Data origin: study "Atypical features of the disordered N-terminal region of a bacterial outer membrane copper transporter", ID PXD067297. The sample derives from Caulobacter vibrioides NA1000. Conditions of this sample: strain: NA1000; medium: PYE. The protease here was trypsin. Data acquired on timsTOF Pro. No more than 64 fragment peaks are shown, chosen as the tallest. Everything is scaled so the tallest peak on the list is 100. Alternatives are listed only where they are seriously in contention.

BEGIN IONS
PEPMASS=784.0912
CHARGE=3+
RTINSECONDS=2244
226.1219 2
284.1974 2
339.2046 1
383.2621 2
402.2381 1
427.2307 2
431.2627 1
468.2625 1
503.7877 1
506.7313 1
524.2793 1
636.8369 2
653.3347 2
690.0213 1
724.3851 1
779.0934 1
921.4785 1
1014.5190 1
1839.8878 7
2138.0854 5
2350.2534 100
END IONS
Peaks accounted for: 431.26 y(4); 1839.89 y(16); 2138.09 y(19) +AVK; 284.20 b(3) +VLA; 383.26 b(4) +V
Possible peptides:
- VLAVKPMNC[+57.0215]PGHIQIFNVGQK, 85%
- something else, 15%
Backbone bonds with an ion: 5 of 20 | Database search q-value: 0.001 | Protein's organism: Caulobacter vibrioides